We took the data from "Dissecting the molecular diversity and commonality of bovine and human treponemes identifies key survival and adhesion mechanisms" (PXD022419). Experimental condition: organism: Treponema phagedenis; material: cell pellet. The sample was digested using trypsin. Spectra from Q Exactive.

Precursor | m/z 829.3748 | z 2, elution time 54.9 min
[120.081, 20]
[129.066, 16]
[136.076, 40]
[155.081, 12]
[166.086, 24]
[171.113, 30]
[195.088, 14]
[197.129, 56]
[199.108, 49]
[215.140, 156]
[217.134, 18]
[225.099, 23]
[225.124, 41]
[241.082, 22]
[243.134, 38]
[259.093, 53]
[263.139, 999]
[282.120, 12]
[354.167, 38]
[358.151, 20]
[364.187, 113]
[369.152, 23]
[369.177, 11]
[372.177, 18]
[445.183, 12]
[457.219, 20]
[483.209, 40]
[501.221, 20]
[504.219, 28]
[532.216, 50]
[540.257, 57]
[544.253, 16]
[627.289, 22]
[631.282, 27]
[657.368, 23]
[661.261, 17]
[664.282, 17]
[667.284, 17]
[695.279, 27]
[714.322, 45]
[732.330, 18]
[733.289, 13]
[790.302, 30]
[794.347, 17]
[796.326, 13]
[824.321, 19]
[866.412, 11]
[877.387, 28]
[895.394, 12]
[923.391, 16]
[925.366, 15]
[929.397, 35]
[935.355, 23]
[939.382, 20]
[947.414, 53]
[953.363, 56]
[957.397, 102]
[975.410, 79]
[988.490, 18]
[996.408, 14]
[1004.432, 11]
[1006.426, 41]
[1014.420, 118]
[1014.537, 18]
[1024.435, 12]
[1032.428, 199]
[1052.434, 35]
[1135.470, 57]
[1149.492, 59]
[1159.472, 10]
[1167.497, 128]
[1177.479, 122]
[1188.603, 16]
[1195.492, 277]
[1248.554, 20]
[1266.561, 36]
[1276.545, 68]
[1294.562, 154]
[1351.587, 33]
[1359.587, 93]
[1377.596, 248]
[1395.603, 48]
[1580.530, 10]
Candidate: EIEEYSSHGYVTPF
Probability: 99%
PTMs: none
Monoisotopic mass: 1656.7308 Da
Bonds covered: 10 of 13
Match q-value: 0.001
Neutral mass: 1656.735 Da
Peptide ends: one end was not made by the enzyme
Residues whose order the peaks leave open: E1-I2, S6-H8
Assigned peaks:
* 120.08 = imm F
* 136.08 = imm Y
* 166.09 = y_1
* 171.11 = int. TP-CO
* 195.09 = int. HG
* 199.11 = int. TP
* 215.14 = a_2
* 225.10 = int. SH
* 225.12 = b_2-H2O
* 241.08 = int. EE-H2O
* 243.13 = b_2
* 259.09 = int. EE
* 263.14 = y_2
* 282.12 = int. SHG
* 354.17 = b_3-H2O
* 358.15 = int. HGY
* 364.19 = y_3
* 369.15 = int. SSHG
* 372.18 = b_3
* 445.18 = int. SHGY
* 457.22 = int. HGYV
* 483.21 = b_4-H2O
* 501.22 = b_4
* 664.28 = b_5
* 947.41 = a_8
* 957.40 = b_8-H2O
* 975.41 = b_8
* 1004.43 = a_9
* 1014.42 = b_9-H2O
* 1032.43 = b_9
* 1167.50 = a_10
* 1177.48 = b_10-H2O
* 1195.49 = b_10
* 1266.56 = a_11
* 1276.55 = b_11-H2O
* 1294.56 = b_11
* 1377.60 = b_12-H2O
* 1395.60 = b_12